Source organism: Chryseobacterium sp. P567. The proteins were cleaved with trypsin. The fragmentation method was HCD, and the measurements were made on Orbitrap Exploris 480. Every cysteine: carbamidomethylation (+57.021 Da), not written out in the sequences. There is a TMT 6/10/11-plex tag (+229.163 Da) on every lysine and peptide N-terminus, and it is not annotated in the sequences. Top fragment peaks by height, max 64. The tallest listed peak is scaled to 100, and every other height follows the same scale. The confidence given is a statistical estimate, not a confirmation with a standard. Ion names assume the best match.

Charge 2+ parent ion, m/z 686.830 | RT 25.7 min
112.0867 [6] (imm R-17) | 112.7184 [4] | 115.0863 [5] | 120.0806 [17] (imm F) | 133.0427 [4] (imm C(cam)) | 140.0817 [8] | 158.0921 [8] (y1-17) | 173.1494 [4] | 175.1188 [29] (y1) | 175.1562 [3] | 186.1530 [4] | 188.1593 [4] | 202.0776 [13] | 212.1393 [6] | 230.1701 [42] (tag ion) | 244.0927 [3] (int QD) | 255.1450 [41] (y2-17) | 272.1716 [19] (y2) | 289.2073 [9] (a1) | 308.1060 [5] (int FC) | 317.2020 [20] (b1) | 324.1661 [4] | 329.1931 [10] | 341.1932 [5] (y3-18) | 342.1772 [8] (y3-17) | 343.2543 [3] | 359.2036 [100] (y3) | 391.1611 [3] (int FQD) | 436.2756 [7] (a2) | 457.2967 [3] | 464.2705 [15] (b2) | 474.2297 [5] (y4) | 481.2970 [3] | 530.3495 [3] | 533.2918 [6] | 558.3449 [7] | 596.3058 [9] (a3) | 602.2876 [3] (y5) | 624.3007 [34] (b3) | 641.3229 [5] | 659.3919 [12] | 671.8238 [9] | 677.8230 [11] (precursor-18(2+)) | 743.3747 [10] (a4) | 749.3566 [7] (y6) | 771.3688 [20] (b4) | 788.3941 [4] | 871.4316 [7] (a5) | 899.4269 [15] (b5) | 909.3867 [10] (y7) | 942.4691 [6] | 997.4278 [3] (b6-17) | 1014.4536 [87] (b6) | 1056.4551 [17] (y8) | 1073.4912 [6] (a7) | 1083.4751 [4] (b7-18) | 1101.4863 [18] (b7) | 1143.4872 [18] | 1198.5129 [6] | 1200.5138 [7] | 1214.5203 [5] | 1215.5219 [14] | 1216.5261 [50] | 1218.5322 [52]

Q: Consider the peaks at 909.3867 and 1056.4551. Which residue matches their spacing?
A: The gap comes to 147.0684. The residue that fits is phenylalanine (F), residue mass 147.0684.

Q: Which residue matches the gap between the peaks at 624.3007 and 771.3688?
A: The spacing of 147.0681 matches phenylalanine (F), whose residue mass is 147.0684.

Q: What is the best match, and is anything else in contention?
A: SFCFQDSPR, confident

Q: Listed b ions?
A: b1, b2, b3, b4, b5, b6 and b7.

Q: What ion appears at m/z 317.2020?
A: The m/z 317.2020 peak is b1, meaning the first residue (S), charge 1+.

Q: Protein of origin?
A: succinate dehydrogenase (EU348_04610, A0A411DJG2, Chryseobacterium indologenes), residues 61 to 69.

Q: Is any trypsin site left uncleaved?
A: No, none.